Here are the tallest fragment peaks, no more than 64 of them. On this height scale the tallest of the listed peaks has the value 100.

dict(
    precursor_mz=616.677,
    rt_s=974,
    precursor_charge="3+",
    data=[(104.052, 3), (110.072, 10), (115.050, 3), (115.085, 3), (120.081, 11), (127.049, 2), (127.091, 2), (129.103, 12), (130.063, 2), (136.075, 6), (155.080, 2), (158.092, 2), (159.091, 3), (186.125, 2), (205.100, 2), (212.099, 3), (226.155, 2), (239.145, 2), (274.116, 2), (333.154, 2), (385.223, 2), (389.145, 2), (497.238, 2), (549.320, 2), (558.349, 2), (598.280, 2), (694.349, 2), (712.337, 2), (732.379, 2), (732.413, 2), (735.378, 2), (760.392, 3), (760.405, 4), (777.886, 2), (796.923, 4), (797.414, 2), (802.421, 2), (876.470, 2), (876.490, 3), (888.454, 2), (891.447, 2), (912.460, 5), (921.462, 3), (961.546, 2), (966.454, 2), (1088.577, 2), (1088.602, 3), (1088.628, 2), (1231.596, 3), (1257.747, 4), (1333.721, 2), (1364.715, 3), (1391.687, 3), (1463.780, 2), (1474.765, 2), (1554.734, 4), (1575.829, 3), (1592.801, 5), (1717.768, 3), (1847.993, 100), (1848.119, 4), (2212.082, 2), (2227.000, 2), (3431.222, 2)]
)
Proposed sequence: VREVFEMATRAALQAR (0.90)
Modifications: none; Intensity explained: 55%; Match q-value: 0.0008; From protein: Transforming protein RhoA (RHOA, P61586); Residues the ladder does not order: V1-R2, F5-E6, A8-A11, A12-L13, Q14-R16
Explained peaks: 104.052: imm(M); 120.081: b2-NH3²⁺; 158.092: y1-NH3; 239.145: b2-NH3; 385.223: b3; 558.349: y5; 732.379: y13²⁺; 732.413: a6; 760.405: b6; 796.923: y14²⁺; 797.414: y14²⁺ 13C; 891.447: b7; 1088.602: y10; 1364.715: y12; 1463.780: y13; 1474.765: b13; 1575.829: y14-NH3; 1592.801: y14; 1847.993: parent

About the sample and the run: Organism: Homo sapiens. Experimental condition: run type: fraction series; strain: IHW09061; material: HLA-homozygous B lymphoblastoid cells; medium: RPMI with 15% fetal bovine serum and sodium pyruvate; extract: HLA-DQ-bound peptides (SPVL3 antibody affinity eluate); fraction: RP-HPLC fraction 22. Peptides analyzed as is, no protease digest. The experiment used TripleTOF 5600 as its mass spectrometer.